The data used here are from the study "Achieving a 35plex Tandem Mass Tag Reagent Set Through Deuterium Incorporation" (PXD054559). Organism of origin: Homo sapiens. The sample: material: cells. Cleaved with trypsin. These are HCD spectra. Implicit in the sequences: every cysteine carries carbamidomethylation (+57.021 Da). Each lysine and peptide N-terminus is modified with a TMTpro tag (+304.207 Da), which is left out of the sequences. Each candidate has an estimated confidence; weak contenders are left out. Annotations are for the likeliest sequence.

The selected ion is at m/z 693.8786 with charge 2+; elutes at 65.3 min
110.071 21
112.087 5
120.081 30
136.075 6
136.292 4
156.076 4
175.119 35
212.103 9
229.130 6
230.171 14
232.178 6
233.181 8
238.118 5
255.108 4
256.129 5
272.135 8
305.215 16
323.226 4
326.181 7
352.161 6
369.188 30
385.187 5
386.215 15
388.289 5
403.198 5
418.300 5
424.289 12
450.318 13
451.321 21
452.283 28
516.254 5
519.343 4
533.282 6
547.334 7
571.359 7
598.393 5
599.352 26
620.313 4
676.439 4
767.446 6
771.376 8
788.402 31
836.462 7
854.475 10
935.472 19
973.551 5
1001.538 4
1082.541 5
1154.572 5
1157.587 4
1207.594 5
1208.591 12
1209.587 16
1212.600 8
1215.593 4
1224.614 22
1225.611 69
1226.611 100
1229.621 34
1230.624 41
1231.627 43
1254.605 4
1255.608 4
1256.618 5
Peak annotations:
ion	m/z
y1 +R	175.12
y3 +PN	386.22
y4 +F	533.28
y5 +S	620.31
y7 +PA	788.40
y8 +F	935.47
b1 +F	452.28
b2 +F	599.35
b4 +PA	767.45
b5 +S	854.48
b6 +F	1001.54
y2-NH3	272.14
y3-NH3	369.19
y4-NH3	516.25
y7-NH3	771.38
b5-H2O	836.46
a1	424.29
a2	571.36
a6	973.55
internal-PAS-H2O	238.12
internal-PAS	256.13
internal-FPAS	403.20
Imm-R-NH3	112.09
Imm-F	120.08
cleaved tag	305.22
Top hit: FFPASFPNR
Match confidence: high, 99%
Elemental formula: C61[13C]7H96N14[15N]2O15 | Matched intensity: 38% | Bonds covered: 6 of 8 | Protein match: Signal peptide peptidase (HM13, Q8TCT9) | Position in protein: 128-136 | Organism: Homo sapiens